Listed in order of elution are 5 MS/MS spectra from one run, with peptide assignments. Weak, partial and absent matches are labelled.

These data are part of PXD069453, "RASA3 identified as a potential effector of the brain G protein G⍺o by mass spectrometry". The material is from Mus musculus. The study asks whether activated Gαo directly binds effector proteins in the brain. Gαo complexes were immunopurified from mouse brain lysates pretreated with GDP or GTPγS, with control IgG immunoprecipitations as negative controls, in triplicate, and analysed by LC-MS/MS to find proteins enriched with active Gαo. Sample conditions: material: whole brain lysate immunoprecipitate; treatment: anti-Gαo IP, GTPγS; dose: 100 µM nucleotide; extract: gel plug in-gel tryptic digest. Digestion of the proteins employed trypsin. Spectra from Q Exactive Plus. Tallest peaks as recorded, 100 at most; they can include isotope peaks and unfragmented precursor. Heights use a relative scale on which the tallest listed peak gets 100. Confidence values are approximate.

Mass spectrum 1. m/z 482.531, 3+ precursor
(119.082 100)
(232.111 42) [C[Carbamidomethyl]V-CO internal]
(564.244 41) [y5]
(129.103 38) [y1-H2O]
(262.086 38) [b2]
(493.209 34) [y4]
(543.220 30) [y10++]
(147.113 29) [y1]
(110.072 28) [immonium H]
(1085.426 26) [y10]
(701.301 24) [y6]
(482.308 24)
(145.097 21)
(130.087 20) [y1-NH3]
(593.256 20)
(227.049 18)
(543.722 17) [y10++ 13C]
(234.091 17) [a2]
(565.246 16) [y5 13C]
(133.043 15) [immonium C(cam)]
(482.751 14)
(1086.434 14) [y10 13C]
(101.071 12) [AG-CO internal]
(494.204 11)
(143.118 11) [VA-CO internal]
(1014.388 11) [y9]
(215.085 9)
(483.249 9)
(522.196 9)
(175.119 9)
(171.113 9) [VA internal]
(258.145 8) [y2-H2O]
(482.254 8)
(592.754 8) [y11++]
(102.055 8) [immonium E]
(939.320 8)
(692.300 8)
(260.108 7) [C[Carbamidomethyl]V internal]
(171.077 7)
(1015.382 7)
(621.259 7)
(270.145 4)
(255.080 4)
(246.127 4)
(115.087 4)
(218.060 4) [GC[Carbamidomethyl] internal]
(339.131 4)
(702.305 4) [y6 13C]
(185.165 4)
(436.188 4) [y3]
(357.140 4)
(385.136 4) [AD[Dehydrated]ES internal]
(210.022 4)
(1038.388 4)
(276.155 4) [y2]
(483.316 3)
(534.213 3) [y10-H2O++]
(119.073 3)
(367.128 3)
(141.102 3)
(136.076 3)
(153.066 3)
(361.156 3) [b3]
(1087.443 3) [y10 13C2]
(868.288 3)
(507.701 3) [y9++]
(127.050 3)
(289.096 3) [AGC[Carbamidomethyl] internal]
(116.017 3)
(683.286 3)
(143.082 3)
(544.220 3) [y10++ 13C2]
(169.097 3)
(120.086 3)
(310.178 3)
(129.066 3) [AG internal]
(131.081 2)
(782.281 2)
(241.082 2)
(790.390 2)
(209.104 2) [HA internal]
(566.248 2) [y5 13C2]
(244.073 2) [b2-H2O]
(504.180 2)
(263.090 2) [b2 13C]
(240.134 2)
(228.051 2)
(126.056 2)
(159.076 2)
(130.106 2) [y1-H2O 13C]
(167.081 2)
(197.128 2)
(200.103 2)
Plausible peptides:
* TC[Carbamidomethyl]VAD[Dehydrated]ESHAGC[Carbamidomethyl]EK (low, 45%)
* TC[Carbamidomethyl]VADE[Dehydrated]SHAGC[Carbamidomethyl]EK (very low, 25%)
* TC[Carbamidomethyl]VADES[Dehydrated]HAGC[Carbamidomethyl]EK (very low, 20%)
Same sequence; the site is what is uncertain.

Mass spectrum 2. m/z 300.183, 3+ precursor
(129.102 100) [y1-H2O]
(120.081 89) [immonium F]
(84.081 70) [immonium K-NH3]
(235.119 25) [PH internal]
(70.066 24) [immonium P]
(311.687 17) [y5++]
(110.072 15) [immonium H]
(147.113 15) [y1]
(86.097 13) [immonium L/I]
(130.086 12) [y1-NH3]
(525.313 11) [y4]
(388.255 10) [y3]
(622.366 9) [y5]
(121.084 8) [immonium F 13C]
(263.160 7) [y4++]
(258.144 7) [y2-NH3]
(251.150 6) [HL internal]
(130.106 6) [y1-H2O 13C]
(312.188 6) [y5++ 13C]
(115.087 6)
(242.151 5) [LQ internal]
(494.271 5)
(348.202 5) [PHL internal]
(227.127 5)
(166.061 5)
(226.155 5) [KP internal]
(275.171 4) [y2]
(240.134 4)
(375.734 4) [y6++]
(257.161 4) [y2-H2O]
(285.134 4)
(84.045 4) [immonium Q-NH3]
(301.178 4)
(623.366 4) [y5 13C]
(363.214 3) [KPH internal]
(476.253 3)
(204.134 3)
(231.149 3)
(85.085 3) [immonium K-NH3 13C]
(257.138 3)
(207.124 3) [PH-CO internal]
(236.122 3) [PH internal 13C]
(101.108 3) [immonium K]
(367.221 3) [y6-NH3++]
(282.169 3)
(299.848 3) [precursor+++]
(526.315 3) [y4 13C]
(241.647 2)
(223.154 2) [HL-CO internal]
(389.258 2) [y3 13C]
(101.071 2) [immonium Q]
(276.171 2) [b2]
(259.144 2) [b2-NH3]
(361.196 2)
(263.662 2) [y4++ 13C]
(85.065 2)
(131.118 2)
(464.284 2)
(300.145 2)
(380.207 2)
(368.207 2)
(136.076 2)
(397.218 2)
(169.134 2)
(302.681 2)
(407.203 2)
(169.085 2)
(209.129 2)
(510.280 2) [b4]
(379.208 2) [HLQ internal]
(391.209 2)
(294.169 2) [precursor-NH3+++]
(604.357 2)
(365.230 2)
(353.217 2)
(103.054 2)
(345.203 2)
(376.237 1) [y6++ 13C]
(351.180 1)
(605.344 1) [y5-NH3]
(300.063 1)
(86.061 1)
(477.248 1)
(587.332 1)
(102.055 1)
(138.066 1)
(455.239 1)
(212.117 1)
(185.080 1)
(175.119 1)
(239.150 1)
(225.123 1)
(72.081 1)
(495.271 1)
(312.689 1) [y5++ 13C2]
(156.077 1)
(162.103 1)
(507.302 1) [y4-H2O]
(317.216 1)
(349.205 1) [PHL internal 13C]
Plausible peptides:
* FKPHLQK isolated at M+1 (high, 99%)

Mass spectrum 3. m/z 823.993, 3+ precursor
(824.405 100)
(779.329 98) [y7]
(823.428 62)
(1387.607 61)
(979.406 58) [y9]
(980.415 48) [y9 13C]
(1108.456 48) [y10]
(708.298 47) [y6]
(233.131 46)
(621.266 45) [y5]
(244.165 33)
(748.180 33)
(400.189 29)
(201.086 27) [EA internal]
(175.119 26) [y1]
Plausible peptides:
* MQEEDQEEDQVEAEASADEMR isolated at M+1 (fairly high, 85%)

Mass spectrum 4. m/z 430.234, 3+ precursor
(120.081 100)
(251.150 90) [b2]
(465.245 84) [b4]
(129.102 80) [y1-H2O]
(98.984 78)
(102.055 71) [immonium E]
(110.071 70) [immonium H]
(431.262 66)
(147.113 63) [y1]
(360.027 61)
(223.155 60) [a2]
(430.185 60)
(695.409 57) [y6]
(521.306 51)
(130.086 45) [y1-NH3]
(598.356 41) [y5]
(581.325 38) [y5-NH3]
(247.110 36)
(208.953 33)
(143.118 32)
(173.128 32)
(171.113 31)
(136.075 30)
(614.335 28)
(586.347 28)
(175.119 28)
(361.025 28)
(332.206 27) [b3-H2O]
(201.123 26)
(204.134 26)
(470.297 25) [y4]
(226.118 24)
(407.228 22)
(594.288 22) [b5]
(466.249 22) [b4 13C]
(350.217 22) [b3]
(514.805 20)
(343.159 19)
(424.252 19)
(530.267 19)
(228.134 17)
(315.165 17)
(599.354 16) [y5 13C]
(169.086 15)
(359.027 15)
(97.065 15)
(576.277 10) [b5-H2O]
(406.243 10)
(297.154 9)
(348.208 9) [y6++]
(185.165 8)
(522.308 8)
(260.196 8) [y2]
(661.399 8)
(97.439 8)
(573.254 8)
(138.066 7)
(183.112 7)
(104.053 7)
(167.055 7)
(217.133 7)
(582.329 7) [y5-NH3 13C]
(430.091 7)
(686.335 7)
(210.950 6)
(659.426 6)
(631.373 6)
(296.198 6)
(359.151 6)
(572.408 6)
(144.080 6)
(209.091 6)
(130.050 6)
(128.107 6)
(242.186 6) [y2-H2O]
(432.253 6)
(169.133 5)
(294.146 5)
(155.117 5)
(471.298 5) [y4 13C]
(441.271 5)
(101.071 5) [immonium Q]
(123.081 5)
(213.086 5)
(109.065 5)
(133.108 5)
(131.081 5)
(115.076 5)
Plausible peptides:
* HLVDEPQN[Ammonia-loss]LIK (medium, 65%)
* HLVDEPQ[Ammonia-loss]NLIK (very low, 10%)
Same sequence; the site is what is uncertain.

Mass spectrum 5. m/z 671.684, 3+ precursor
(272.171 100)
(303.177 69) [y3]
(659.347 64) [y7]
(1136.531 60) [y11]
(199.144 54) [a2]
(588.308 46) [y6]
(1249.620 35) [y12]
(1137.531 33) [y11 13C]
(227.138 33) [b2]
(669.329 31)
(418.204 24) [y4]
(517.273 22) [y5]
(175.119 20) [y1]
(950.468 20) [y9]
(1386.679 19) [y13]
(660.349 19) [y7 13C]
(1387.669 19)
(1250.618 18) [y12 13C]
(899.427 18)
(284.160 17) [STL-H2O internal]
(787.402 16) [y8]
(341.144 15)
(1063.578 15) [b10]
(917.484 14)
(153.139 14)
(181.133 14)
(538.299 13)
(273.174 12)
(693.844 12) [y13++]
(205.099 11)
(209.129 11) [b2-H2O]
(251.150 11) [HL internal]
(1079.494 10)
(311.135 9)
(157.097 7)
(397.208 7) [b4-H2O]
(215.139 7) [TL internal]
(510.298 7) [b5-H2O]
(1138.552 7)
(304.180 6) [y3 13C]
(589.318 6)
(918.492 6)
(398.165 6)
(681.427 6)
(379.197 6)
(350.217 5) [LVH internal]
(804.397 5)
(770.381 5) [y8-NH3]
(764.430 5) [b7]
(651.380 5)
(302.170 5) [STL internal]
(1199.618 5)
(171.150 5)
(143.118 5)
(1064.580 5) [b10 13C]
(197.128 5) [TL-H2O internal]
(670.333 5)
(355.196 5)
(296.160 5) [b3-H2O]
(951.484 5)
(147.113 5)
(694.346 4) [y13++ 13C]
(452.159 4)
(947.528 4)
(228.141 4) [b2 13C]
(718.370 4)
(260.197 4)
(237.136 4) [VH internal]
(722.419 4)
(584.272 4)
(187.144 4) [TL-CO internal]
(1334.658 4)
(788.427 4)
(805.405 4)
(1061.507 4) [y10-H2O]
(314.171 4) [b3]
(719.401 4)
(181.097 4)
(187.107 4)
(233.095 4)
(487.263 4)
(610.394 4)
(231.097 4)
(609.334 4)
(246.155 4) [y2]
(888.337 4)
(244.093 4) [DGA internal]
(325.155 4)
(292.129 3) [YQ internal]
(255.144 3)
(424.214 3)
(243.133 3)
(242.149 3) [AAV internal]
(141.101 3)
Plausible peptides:
* [Acetyl]-LASTLVHLGEYQAAVDGAR (fairly high, 85%)